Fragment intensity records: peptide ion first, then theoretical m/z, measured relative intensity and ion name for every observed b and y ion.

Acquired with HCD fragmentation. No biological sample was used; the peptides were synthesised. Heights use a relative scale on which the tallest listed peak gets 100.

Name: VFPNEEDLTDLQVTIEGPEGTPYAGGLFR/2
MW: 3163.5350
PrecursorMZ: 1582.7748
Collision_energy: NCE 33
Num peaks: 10
175.119 33 y1
549.314 21 y5
880.468 75 y8
1038.537 30 y10
1264.632 33 y12
1321.654 100 y13
1450.696 82 y14
1563.780 23 y15
1664.828 71 y16
1763.896 19 y17

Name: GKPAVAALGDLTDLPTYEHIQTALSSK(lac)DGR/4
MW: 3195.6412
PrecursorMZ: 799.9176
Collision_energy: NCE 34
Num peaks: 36
175.119 8 y1
186.124 18 b2
232.140 20 y2
347.167 7 y3
417.719 2 y7(2+)
440.748 2 b10(2+)
453.282 8 b5
503.762 1 y9(2+)
524.319 9 b6
547.283 5 y4
595.356 9 b7
605.327 3 b13(2+)
625.646 3 y16(3+)
634.315 9 y5
692.863 11 y12(2+)
708.440 9 b8
721.348 28 y6
757.384 4 y13(2+)
765.462 3 b9
834.432 17 y7
838.916 6 y14(2+)
880.489 28 b10
889.439 12 y15(2+)
905.469 16 y8
937.966 100 y16(2+)
993.573 7 b11
994.508 8 y17(2+)
1006.516 25 y9
1052.021 8 y18(2+)
1102.545 9 y19(2+)
1134.575 36 y10
1209.647 17 b13
1247.659 27 y11
1322.731 5 b14
1384.718 16 y12
1513.760 7 y13

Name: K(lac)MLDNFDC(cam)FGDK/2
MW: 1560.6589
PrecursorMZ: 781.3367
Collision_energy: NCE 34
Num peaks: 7
147.113 88 y1
262.140 15 y2
319.161 51 y3
332.164 100 b2
445.248 62 b3
466.230 76 y4
560.275 18 b4

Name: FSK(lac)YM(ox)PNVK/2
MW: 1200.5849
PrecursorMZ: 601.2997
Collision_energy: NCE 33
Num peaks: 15
147.113 21 y1
235.108 18 b2
246.181 12 y2
360.224 7 y3
384.191 2 y6(2+)
435.224 12 b3
457.277 100 y4
484.250 11 y7(2+)
527.766 5 y8(2+)
598.287 2 b4
604.312 25 y5
745.323 3 b5
767.376 66 y6
967.492 16 y7
1054.524 19 y8

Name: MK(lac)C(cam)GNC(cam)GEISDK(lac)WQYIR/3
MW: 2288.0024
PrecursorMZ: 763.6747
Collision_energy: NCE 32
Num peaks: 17
175.119 100 y1
288.203 38 y2
290.166 13 y4(2+)
332.164 34 b2
412.148 2 b6(2+)
451.266 61 y3
483.264 5 y6(2+)
549.216 15 b4
579.325 41 y4
640.835 2 y9(2+)
705.357 2 y10(2+)
733.867 13 y11(2+)
965.520 24 y6
1080.547 41 y7
1167.579 81 y8
1280.663 14 y9
1466.727 4 y11

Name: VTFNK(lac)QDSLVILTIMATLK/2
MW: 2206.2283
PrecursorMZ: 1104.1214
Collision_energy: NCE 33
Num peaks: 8
147.113 100 y1
201.123 15 b2
260.197 60 y2
462.235 15 b4
662.351 13 b5
1204.621 20 b10
1317.705 26 b11
1430.789 17 b12